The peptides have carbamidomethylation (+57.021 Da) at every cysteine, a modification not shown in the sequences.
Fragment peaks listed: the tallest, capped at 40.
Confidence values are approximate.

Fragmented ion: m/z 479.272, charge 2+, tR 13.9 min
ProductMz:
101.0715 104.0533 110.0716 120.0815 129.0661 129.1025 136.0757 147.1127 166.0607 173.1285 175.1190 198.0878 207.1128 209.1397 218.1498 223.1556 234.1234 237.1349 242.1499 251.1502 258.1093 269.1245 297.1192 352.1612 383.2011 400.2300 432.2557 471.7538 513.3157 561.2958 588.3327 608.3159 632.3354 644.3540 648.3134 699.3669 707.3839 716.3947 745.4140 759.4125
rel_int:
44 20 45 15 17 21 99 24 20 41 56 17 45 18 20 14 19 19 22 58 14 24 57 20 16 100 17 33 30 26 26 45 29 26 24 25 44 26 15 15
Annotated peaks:
y1 +K	147.1127
y2 +A	218.1498
y5 +EQI	588.3327
y6 +Q	716.3947
b2 +GA	129.0661
b3 +L	242.1499
y1-18	129.1025
y6-17	699.3669
a2	101.0715
Proposed peptide: GALQEQIAK (secure, 98%)
Modified residues: none | Elemental formula: C41H72N12O14 | Monoisotopic mass: 956.5291 Da | Backbone bonds with an ion: 5 of 8 | Measured neutral mass: 956.529 Da

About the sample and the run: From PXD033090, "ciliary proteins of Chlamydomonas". The specimen is from Chlamydomonas reinhardtii. Cilia isolated by pH shock deciliation and sucrose gradient; RIPA lysis, acetone precipitation, reduction/alkylation, trypsin digestion in SDC; nano-LC C18 (EASY-nLC1200) on Q Exactive HF-X, DDA top 20 HCD; label-free quantification. Recorded for this sample: strain: 21gr (CC-1690, mt+); genotype: wild type; material: cilia. Protease: trypsin. Fragmentation was done with HCD.